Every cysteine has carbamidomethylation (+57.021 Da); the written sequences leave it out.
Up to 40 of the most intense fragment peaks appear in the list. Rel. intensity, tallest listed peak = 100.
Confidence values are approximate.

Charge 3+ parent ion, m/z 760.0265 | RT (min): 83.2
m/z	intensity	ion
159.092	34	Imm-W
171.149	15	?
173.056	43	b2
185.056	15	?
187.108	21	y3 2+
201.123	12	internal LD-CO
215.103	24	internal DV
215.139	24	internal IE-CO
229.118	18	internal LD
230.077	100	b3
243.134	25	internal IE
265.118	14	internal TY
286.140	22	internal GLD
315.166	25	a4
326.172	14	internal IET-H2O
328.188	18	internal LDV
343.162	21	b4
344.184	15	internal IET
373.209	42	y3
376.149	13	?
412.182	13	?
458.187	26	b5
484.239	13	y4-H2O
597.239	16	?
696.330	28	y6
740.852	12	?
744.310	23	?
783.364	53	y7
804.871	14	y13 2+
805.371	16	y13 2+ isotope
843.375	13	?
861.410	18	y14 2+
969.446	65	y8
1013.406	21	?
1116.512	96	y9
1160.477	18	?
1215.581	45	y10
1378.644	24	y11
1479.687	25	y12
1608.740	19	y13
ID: DGGLDVIETYVFWSGHEPEK
Probability correct: 0.99
PTMs: none | Molecular formula: C104H148N24O34 | Theoretical neutral mass: 2277.0590 Da | Neutral mass: 2277.058 Da

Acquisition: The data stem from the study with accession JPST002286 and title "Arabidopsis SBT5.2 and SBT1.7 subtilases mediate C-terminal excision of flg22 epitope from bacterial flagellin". The study sought Arabidopsis apoplastic proteases that cleave bacterial flagellin at the C-terminus of the flg22 epitope. Proteins secreted into submerged culture medium were separated by native two-dimensional electrophoresis, active gel pieces were found with a fluorescence-quenching substrate and identified by in-gel digestion proteomics. Flagellin digests made with medium from wild-type and subtilase mutant plants were compared, and the leaf apoplast proteome was compared with the submerged culture medium proteome. Sample conditions: organism: Arabidopsis thaliana; strain: Columbia; material: leaf apoplastic fluid; genotype: wild type; extract: Lys-C/trypsin digest. Proteins were subjected to digestion with trypsin. Acquired on Q Exactive with HCD.